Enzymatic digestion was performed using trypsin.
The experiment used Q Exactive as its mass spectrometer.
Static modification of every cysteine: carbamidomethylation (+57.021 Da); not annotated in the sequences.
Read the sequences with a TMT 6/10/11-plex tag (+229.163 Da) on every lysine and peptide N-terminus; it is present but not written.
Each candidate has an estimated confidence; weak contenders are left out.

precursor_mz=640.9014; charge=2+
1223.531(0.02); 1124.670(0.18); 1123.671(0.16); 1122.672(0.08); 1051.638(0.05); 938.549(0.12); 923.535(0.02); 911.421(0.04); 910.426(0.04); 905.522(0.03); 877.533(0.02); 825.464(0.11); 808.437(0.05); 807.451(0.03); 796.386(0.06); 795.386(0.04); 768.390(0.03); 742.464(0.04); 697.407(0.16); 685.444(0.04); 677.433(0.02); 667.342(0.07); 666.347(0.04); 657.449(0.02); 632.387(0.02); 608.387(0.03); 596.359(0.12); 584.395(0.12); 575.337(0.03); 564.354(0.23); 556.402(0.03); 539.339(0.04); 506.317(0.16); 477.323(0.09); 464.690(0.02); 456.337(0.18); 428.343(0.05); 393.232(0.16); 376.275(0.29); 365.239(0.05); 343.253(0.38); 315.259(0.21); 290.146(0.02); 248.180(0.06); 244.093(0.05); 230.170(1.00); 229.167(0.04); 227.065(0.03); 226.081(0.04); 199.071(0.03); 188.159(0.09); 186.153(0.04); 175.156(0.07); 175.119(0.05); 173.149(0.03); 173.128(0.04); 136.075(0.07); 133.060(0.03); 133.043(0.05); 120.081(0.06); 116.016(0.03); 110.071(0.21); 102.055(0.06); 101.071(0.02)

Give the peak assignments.
376.28 = y1, 539.34 = y2, 596.36 = y3, 697.41 = y4, 825.46 = y5, 938.55 = y6, 343.25 = b1, 456.34 = b2, 584.40 = b3, 685.44 = b4, 742.46 = b5, 905.52 = b6, 807.45 = y5-H2O, 808.44 = y5-NH3, 315.26 = a1, 428.34 = a2, 556.40 = a3, 657.45 = a4, 877.53 = a6, 632.39 = precursor-NH3 2+, 101.07 = immonium Q, 136.08 = immonium Y, 230.17 = tag ion

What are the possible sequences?
LIQTGYK (firm, 99%)

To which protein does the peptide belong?
Prothrombin (F2, A0ABI7XSQ2), residues 492 to 498.